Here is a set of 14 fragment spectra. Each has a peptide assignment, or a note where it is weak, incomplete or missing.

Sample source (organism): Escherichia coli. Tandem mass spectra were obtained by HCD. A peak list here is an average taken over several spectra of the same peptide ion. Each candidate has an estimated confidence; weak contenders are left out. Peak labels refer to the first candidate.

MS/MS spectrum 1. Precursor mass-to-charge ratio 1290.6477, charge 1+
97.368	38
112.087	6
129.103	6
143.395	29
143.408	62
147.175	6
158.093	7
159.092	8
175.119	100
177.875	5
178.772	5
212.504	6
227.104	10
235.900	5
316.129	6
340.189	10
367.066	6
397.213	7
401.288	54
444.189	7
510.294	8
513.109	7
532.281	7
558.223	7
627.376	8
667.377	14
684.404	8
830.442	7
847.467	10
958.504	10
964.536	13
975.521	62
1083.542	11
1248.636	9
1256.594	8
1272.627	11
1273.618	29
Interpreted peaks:
112.087 → imm R-NH3
159.092 → imm W
175.119 → y1
227.104 → internal PE
316.129 → b2
340.189 → internal PEL
397.213 → internal GPEL
401.288 → y3
444.189 → b3
627.376 → y5
667.377 → y6-NH3
684.404 → y6
830.442 → y7-NH3
847.467 → y7
958.504 → y8-NH3
975.521 → y8
1272.627 → p-H2O
1273.618 → p-NH3
Peptide: WEQYGPELLR, high, 99%
Backbone bonds with an ion: 6 of 9
Protein: Proline--tRNA ligase (proS, P16659)

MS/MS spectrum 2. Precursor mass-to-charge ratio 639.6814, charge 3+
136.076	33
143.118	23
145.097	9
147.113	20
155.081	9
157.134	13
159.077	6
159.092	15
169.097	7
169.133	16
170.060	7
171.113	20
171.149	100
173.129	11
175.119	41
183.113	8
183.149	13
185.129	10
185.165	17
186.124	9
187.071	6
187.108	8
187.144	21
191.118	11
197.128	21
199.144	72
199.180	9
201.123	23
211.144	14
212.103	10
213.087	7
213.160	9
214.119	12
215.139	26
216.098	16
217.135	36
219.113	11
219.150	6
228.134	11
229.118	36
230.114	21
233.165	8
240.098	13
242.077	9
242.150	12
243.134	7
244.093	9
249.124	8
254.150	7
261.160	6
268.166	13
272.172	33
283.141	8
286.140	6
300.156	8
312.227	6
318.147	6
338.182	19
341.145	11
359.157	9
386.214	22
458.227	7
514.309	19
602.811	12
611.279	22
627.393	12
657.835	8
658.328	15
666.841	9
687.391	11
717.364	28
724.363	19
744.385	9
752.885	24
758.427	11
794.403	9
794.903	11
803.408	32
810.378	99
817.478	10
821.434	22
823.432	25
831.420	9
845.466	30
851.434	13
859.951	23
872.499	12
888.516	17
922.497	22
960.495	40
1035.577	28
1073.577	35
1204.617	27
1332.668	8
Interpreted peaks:
171.149 → a2
175.119 → y1
185.165 → internal VI-CO
187.144 → internal IT-CO
197.128 → internal IT-H2O
199.144 → b2
201.123 → internal LD-CO
212.103 → internal NP
213.160 → internal VI
215.139 → internal IT
229.118 → internal LD
230.114 → internal TQ
272.172 → y2
312.227 → b3
386.214 → y3
514.309 → y4
602.811 → y10++
627.393 → y5
657.835 → y11-H2O++
658.328 → y11-NH3++
666.841 → y11++
717.364 → y12++
752.885 → y13++
758.427 → y6
794.403 → y14-H2O++
794.903 → y14-H2O++ iso1
803.408 → y14++
823.432 → b15++
845.466 → y7
851.434 → y15-NH3++
859.951 → y15++
960.495 → y8
1073.577 → y9
1204.617 → y10
1332.668 → y11
Peptide: VVITATQMLDSMIKNPR, high, 99%
Backbone bonds with an ion: 15 of 16
Protein: Pyruvate kinase I (pykF, P0AD61)

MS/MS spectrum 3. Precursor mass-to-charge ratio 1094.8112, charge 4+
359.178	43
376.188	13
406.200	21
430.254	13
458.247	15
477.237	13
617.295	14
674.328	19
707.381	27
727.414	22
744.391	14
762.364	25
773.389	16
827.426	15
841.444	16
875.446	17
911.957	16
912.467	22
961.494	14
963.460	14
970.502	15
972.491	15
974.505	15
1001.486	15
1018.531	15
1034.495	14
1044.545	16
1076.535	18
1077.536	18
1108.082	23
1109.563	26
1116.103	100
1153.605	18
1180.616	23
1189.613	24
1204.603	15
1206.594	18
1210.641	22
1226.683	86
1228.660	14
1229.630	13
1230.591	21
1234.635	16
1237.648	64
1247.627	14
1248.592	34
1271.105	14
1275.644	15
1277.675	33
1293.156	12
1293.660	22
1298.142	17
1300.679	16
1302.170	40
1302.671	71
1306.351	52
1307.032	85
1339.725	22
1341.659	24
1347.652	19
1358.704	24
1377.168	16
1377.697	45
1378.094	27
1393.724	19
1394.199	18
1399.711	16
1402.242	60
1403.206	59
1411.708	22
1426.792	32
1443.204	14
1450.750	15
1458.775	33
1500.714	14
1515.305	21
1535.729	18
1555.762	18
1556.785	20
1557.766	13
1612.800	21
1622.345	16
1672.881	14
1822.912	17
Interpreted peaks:
406.200 → b3
477.237 → b4
617.295 → b6-H2O
727.414 → y6
744.391 → y19+++
841.444 → y7
911.957 → y15++
912.467 → y15++ iso1
961.494 → y16++
963.460 → b9
972.491 → y8
1034.495 → b10
1109.563 → y9
1116.103 → y19++
1180.616 → y20++
1228.660 → y21-H2O++
1230.591 → b12-H2O
1237.648 → y10
1248.592 → b12
1293.156 → y22-H2O++
1293.660 → y22-NH3++
1300.679 → y35+++
1302.170 → y22++
1302.671 → y22++ iso1
1347.652 → b13
1358.704 → y23++
1393.724 → y24-NH3++
1402.242 → y24++
1458.775 → y25++
1515.305 → y26++
1556.785 → b15-NH3
1557.766 → b15-NH3 iso1
1622.345 → y28++
1822.912 → y15
Peptide: YIEASAAQEAVDVLLSLENEPVLVNGWIDKHMNPELVNR, high, 99%
Backbone bonds with an ion: 20 of 38
Protein: Macrodomain Ter protein (matP, P0A8N0)

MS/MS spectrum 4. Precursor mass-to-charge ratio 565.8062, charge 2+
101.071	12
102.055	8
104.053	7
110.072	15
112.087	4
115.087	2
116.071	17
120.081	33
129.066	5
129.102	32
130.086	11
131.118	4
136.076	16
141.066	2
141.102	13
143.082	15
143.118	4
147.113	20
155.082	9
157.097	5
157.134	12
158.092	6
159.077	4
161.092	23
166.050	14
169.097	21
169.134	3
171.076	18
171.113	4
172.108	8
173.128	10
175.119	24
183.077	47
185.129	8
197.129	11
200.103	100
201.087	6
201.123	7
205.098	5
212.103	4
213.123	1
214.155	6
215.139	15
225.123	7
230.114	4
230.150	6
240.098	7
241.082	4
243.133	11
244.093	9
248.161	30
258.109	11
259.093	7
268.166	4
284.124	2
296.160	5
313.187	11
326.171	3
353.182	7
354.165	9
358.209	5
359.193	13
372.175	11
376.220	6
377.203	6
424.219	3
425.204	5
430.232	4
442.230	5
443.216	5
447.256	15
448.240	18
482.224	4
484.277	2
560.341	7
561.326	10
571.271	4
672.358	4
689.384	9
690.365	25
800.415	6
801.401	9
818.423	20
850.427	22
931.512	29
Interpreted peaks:
101.071 → imm Q
102.055 → imm E
129.102 → y1-H2O
130.086 → y1-NH3
147.113 → y1
172.108 → a2
183.077 → b2-NH3
200.103 → b2
230.150 → y2-H2O
248.161 → y2
296.160 → b3-NH3
313.187 → b3
354.165 → internal LQ[Deamidated]E-H2O
358.209 → y3-H2O
359.193 → y3-NH3
372.175 → internal LQ[Deamidated]E
376.220 → y3
424.219 → b4-H2O
425.204 → b4-NH3
430.232 → y4-NH3
442.230 → b4
443.216 → internal Q[Deamidated]EIA
447.256 → y4
560.341 → y5
571.271 → b5
672.358 → y6-NH3
689.384 → y6
800.415 → y7-H2O
801.401 → y7-NH3
818.423 → y7
931.512 → y8
Peptide: AQLQ[Deamidated]EIAQTK, fairly high, 85%; alternatively AQLQEIAQ[Deamidated]TK, very low, 15%
Too few site-determining ions to place the modification firmly.
Backbone bonds with an ion: 8 of 9
Protein: Large ribosomal subunit protein uL11 (rplK, P0A7J7)

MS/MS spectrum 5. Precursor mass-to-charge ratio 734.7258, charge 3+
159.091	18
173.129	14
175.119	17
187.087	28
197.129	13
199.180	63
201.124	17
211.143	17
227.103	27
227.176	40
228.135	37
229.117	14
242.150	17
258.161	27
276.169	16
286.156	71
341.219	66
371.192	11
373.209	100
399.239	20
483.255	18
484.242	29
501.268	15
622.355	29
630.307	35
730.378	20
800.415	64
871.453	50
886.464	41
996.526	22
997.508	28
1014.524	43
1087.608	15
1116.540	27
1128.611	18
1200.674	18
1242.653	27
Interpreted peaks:
159.091 → imm W
199.180 → internal IL-CO
201.124 → internal VE-CO
227.103 → internal PE
227.176 → internal IL
228.135 → internal LGG
229.117 → internal VE
242.150 → internal AAV
258.161 → a2
276.169 → internal FK
286.156 → b2
341.219 → internal ILGG
371.192 → internal AAVE
373.209 → y3
399.239 → b3
483.255 → y4-H2O
484.242 → y4-NH3
501.268 → y4
630.307 → y5
800.415 → y7
871.453 → y8
1116.540 → y11
1200.674 → b11
Peptide: VWIFKGEILGGMAAVEQPEK, fairly high, 90%
Backbone bonds with an ion: 9 of 19
Protein: Small ribosomal subunit protein uS3 (rpsC, P0A7V3)

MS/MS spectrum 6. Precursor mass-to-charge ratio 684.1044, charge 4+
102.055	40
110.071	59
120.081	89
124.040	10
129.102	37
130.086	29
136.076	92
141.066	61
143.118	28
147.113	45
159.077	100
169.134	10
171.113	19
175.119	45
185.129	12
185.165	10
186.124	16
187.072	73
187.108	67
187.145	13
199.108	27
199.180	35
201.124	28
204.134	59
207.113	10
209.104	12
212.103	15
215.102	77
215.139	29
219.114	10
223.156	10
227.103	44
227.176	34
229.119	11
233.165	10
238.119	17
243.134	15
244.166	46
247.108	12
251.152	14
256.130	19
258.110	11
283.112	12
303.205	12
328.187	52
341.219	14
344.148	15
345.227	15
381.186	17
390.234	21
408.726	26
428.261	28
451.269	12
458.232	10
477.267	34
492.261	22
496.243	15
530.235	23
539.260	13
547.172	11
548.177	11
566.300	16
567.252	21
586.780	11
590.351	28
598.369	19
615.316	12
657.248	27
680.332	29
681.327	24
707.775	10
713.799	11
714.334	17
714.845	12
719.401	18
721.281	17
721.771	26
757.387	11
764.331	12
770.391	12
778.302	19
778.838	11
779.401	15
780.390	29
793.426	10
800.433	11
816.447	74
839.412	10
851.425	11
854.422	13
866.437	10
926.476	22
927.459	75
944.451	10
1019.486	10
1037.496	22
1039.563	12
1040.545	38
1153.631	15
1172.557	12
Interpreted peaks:
102.055 → imm E
110.071 → imm H
129.102 → y1-H2O
130.086 → y1-NH3
136.076 → imm Y
147.113 → y1
159.077 → a2
186.124 → y2-H2O
187.072 → b2
187.108 → y2-NH3
204.134 → y2
238.119 → internal PTG-H2O
256.130 → internal PTG
258.110 → b3
303.205 → y3
381.186 → internal ATAH
390.234 → y4
408.726 → y8++
477.267 → y5
530.235 → b10++
539.260 → a6
567.252 → b6
586.780 → b11++
590.351 → y6
680.332 → b7
681.327 → b7 iso1
714.334 → b14++
714.845 → b14++ iso1
719.401 → y7
793.426 → b8
816.447 → y8
944.451 → b9
1172.557 → b11
Peptide: GEATAHLIEDIPTGIYTIPEISSVGK with a sodium ion in place of a proton (+21.982 Da) (unlocalised), high, 99%
Protein: Soluble pyridine nucleotide transhydrogenase (sthA, P27306)

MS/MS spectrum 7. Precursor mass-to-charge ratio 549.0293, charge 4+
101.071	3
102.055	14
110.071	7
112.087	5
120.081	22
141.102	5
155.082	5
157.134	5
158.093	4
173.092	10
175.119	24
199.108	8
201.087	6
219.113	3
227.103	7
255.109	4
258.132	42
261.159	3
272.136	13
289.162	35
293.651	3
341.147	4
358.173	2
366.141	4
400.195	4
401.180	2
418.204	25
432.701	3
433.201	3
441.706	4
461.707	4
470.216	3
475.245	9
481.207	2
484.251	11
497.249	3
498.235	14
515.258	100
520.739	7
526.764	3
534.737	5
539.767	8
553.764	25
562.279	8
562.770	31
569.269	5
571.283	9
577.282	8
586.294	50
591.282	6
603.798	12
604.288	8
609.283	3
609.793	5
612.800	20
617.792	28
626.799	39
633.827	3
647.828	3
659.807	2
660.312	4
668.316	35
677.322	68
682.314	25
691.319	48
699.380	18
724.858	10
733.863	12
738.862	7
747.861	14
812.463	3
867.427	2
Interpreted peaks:
101.071 → imm Q
102.055 → imm E
112.087 → imm R-NH3
120.081 → imm F
158.093 → y1-NH3
175.119 → y1
199.108 → internal PE-CO
219.113 → internal FA
227.103 → internal PE
258.132 → y4++
261.159 → internal IF
272.136 → y2-NH3
289.162 → y2
293.651 → y5++
341.147 → internal PEN
400.195 → y3-H2O
401.180 → y3-NH3
418.204 → y3
497.249 → y4-H2O
498.235 → y4-NH3
515.258 → y4
569.269 → y5-NH3
586.294 → y5
699.380 → y6
812.463 → y7
Peptide: EAIFALAQIEQELIAPENR, carrying a potassium ion in place of a proton (+37.956 Da) at an undetermined site, fairly high, 90%
Protein: D-tagatose-1,6-bisphosphate aldolase subunit GatZ (gatZ, P0C8J8)

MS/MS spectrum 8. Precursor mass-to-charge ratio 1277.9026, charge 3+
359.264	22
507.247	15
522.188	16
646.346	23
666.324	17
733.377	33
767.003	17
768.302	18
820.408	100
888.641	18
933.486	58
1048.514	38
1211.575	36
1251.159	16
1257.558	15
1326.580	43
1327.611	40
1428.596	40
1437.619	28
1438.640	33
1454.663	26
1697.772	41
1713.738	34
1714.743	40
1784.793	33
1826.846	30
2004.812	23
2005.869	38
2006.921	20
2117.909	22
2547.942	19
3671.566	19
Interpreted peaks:
359.264 → y3
522.188 → internal QDYD
646.346 → y6
666.324 → b6
733.377 → y7
820.408 → y8
933.486 → y9
1048.514 → y10
1211.575 → y11
1257.558 → b11
1326.580 → y12
1437.619 → y13-NH3
1438.640 → y13-NH3 iso1
1454.663 → y13
1697.772 → y15
1714.743 → b15
1784.793 → y16
2004.812 → y18
2117.909 → y19
Peptide: VVESNHPDYQ[Deamidated]SGDWVLGYSGWQDYDISSGDDLVK, low, 55%; alternatively VVESN[Deamidated]HPDYQSGDWVLGYSGWQDYDISSGDDLVK, very low, 30%
Too few site-determining ions to place the modification firmly.
Protein: NADPH-dependent curcumin reductase (curA, P76113)

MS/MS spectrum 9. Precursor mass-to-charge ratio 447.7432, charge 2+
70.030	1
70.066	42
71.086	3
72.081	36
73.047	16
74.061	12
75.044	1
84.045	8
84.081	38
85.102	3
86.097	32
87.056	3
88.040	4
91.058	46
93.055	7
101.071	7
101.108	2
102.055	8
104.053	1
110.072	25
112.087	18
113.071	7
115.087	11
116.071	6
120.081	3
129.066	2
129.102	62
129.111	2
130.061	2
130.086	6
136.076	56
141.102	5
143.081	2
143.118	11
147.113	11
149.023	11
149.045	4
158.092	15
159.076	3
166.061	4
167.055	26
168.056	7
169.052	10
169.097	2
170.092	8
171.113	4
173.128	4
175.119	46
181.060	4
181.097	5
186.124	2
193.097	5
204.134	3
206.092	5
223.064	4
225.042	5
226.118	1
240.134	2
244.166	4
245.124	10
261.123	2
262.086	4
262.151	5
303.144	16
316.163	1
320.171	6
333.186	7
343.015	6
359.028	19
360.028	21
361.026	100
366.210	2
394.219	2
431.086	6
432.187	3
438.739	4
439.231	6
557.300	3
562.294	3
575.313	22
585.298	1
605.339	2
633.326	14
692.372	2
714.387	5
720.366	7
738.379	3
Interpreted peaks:
84.045 → imm E-H2O
86.097 → imm L/I
102.055 → imm E
112.087 → imm R-NH3
129.111 → imm R
136.076 → imm Y
158.092 → y1-NH3
175.119 → y1
245.124 → y2-NH3
262.151 → y2
303.144 → b2-NH3
316.163 → y3-NH3
320.171 → b2
333.186 → y3
366.210 → y6++
432.187 → b3-NH3
438.739 → p-H2O++
439.231 → p-NH3++
557.300 → y5-H2O
562.294 → b4
575.313 → y5
605.339 → a5
633.326 → b5
692.372 → a6
714.387 → y6-NH3
720.366 → b6
Peptide: YRELASR, high, 99%
Backbone bonds with an ion: 5 of 6
Protein: UDP-galactopyranose mutase (glf, P37747)

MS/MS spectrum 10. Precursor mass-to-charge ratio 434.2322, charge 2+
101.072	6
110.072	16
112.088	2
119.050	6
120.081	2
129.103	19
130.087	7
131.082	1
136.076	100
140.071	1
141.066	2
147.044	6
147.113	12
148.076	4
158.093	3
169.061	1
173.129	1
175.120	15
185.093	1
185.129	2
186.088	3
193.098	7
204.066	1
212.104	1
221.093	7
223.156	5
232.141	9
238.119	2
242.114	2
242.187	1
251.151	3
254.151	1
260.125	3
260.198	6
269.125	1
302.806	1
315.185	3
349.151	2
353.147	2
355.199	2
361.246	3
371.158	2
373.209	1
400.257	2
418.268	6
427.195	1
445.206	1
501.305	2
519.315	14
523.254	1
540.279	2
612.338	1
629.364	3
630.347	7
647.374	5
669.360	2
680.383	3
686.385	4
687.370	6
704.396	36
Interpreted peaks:
101.072 → imm Q
129.103 → y1-H2O
130.087 → y1-NH3
136.076 → imm Y
147.113 → y1
158.093 → internal GQ-CO
186.088 → internal GQ
193.098 → a2
221.093 → b2
242.114 → internal TGT-H2O
242.187 → y2-H2O
260.125 → internal TGT
260.198 → y2
315.185 → y6-H2O++
349.151 → b3
361.246 → y3
373.209 → internal TGTL
400.257 → y4-H2O
418.268 → y4
501.305 → y5-H2O
519.315 → y5
629.364 → y6-H2O
630.347 → y6-NH3
647.374 → y6
686.385 → y7-H2O
687.370 → y7-NH3
704.396 → y7
Peptide: YGQTGTLK, high, 99%
Backbone bonds with an ion: 7 of 7

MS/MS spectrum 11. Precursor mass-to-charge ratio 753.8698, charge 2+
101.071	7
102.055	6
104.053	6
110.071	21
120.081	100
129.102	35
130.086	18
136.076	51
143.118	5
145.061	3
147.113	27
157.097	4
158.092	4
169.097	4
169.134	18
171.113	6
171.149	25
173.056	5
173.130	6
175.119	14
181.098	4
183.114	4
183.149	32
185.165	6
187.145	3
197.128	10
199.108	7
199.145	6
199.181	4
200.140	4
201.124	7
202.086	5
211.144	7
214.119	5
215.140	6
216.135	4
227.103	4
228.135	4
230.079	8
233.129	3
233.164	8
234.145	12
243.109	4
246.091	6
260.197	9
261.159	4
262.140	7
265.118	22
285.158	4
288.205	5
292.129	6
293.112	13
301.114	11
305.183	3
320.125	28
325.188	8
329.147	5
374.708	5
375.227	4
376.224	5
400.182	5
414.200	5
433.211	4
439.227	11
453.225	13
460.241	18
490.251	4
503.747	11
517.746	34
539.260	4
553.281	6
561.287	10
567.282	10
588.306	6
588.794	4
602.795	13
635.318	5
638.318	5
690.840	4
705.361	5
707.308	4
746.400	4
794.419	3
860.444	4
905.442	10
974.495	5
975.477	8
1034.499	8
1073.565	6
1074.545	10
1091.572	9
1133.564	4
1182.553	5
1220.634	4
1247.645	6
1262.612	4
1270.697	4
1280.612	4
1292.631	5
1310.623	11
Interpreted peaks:
120.081 → imm F
129.102 → y1-H2O
130.086 → y1-NH3
145.061 → a2
147.113 → y1
173.056 → b2
260.197 → y2
292.129 → a3
320.125 → b3
375.227 → y3
433.211 → b4
490.251 → y4
561.287 → y5
860.444 → y8
975.477 → y9
1074.545 → y10
Peptide: DGFIVN[Deamidated]DALADDLK, high, 99%
Backbone bonds with an ion: 10 of 13
Protein: Glutathione hydrolase proenzyme (ggt, P18956)

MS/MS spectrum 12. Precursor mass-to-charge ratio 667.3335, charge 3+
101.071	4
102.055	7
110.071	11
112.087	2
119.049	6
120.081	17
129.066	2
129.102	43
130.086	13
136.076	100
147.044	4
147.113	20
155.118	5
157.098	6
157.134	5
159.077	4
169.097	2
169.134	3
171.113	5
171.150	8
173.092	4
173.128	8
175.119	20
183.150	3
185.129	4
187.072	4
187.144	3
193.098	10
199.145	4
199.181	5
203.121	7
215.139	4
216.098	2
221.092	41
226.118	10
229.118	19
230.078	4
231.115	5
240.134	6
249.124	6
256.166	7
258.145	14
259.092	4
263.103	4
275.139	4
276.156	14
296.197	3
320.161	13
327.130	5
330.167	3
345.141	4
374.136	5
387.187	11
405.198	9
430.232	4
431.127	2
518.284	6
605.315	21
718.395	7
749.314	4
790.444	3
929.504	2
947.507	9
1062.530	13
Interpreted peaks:
102.055 → imm E
120.081 → imm F
129.102 → y1-H2O
130.086 → y1-NH3
136.076 → imm Y
147.113 → y1
157.098 → internal GV
157.134 → internal AI-CO
159.077 → internal GT
171.150 → internal VV-CO
173.092 → internal TA
185.129 → internal AI
193.098 → a2
199.145 → internal VV
221.092 → b2
229.118 → internal VE
256.166 → internal GVV
258.145 → y2-H2O
259.092 → internal EE
263.103 → internal FD
276.156 → y2
320.161 → b3
330.167 → internal SLE
345.141 → internal N[Deamidated]GTA
387.187 → y3-H2O
405.198 → y3
518.284 → y4
605.315 → y5
718.395 → y6
947.507 → y9
1062.530 → y10
Peptide: YGVVEFDKN[Deamidated]GTAISLEEK, high, 99%
Backbone bonds with an ion: 10 of 17
Protein: Glucose-1-phosphate thymidylyltransferase 1 (rfbA, P37744)

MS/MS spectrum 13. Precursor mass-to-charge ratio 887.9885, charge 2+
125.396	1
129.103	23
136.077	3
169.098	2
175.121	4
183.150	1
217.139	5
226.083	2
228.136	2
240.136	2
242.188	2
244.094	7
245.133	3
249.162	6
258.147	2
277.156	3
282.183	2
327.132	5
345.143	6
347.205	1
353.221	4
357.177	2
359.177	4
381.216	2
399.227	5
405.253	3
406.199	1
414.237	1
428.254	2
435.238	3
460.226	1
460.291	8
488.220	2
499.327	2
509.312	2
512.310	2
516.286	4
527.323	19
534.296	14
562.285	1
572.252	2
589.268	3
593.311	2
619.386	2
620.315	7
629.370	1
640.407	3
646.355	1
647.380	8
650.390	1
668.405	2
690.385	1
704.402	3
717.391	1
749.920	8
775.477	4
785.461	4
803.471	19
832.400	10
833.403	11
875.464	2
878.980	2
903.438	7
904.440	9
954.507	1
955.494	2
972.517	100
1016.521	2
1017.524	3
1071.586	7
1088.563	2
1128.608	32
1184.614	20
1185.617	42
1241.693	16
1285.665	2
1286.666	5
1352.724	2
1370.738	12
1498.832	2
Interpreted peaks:
136.077 → imm Y
169.098 → internal PA
175.121 → y1
240.136 → internal KE-H2O
242.188 → internal LK
249.162 → a2
258.147 → internal KE
277.156 → b2
345.143 → internal SAAD
347.205 → y3
399.227 → internal ELGV
405.253 → b3
428.254 → internal KELG
460.291 → y4
516.286 → b4-H2O
534.296 → b4
619.386 → a5
629.370 → b5-H2O
646.355 → y6
647.380 → b5
704.402 → b6
717.391 → y7
749.920 → y15++
775.477 → a7
785.461 → b7-H2O
803.471 → b7
875.464 → y9
955.494 → y10-NH3
972.517 → y10
1071.586 → y11
1128.608 → y12
1241.693 → y13
1352.724 → y14-H2O
1370.738 → y14
1498.832 → y15
Peptide: YLKELGVPASAADITAR, high, 99%
Backbone bonds with an ion: 12 of 16
Protein: Uncharacterized protein YoaC (yoaC, P64490)

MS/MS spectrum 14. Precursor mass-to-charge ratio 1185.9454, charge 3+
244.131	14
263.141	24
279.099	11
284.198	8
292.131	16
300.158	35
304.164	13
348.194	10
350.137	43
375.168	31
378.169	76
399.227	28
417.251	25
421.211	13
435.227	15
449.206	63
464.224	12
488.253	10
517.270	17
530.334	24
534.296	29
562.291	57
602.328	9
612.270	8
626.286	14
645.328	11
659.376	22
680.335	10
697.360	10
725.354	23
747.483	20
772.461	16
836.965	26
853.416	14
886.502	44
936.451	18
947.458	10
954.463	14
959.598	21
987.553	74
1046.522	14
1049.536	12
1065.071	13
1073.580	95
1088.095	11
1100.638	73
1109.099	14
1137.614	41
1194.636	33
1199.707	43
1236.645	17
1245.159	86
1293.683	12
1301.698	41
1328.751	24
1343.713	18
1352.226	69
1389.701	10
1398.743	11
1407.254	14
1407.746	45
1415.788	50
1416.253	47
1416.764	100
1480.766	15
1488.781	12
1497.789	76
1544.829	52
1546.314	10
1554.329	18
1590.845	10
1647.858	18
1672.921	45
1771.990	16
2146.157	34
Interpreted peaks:
263.141 → b2
279.099 → internal YD
292.131 → internal YQ
300.158 → internal DAL
304.164 → y2
348.194 → internal ALY
350.137 → internal YDA
375.168 → internal PNY
378.169 → b3
417.251 → y3
421.211 → a4
449.206 → b4
530.334 → y4
534.296 → a5
562.291 → b5
602.328 → internal PNYVK
659.376 → y5
697.360 → a6
725.354 → b6
772.461 → y6
836.965 → y14++
853.416 → b7
886.502 → y7
936.451 → b8-H2O
954.463 → b8
987.553 → y8
1049.536 → b9-H2O
1065.071 → y18-NH3++
1073.580 → y18++
1100.638 → y9
1109.099 → y19++
1137.614 → y20++
1194.636 → y21++
1199.707 → y10
1236.645 → y22-NH3++
1245.159 → y22++
1301.698 → y23++
1328.751 → y11
1343.713 → y24-NH3++
1352.226 → y24++
1407.254 → y25-H2O++
1407.746 → y25-NH3++
1415.788 → y12
1416.253 → y25++
1416.764 → y25++ iso1
1488.781 → y26-H2O++
1497.789 → y26++
1544.829 → y13
1554.329 → y27++
1672.921 → y14
1771.990 → y15
2146.157 → y18
Peptide: VYDALYQTITNGAPNYVKESEVLTNLEILER, high, 99%
Backbone bonds with an ion: 26 of 30